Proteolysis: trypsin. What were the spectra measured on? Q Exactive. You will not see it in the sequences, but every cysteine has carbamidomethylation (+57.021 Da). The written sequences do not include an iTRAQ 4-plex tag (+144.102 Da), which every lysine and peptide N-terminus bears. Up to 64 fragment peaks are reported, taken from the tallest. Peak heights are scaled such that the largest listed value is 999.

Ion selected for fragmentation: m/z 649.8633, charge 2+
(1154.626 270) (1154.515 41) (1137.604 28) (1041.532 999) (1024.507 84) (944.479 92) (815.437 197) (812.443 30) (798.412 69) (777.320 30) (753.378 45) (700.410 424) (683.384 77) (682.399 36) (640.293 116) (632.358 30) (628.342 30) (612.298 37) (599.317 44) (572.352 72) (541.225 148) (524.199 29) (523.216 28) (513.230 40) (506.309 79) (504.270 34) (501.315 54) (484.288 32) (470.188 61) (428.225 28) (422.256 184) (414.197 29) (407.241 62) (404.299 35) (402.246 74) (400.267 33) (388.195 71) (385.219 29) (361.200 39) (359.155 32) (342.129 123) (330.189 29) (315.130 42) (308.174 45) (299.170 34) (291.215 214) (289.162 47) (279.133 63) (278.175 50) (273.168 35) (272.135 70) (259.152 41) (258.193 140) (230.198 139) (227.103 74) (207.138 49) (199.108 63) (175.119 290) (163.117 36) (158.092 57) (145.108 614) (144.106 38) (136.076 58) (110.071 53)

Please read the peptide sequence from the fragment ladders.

The precursor ion (m/z 649.8633, charge 2+) has a neutral mass of 1297.712 Da.

The y series is read from the C-terminus and starts from water plus a proton (19.018):
y1 175.119: +156.101 = R
y2 289.162: +114.043 = N
y3 402.246: +113.084 = L/I
y4 501.315: +99.069 = V
y5 572.352: +71.037 = A
y6 700.410: +128.058 = Q
y7 815.437: +115.027 = D
y8 944.479: +129.042 = E
y9 1041.532: +97.053 = P
Step from the last y ion to MH+: 257.19 = L/I with the terminal +144.10

b ions: N-terminus first, starting mass one proton (1.007):
b1 258.193: +257.186 = L/I with the terminal +144.10
b3 484.288: +226.095 = a gap that may be E + P (this step gives no order)
b4 599.317: +115.029 = D
b6 798.412: +199.095 = a gap that may be A + Q (this step gives no order)

The matched peptide reads LPEDQAVINR and has a calculated mass of 1297.711 Da. These steps cannot tell L from I.

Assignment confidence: 0.99
Explained peaks:
y1	175.12
y2	289.16
y3	402.25
y4	501.32
y5	572.35
y6	700.41
y7	815.44
y8	944.48
y9	1041.53
b1	258.19
b3	484.29
b4	599.32
b6	798.41
y1-NH3	158.09
y2-NH3	272.14
y3-NH3	385.22
y6-NH3	683.38
y9-NH3	1024.51
a1	230.20
internal PE-CO	199.11
internal PE	227.10
internal QAV	299.17
internal DQA	315.13
internal PED	342.13
internal DQAV	414.20
internal PEDQ	470.19
internal PEDQA	541.23
internal PEDQAV	640.29
whole tag	145.11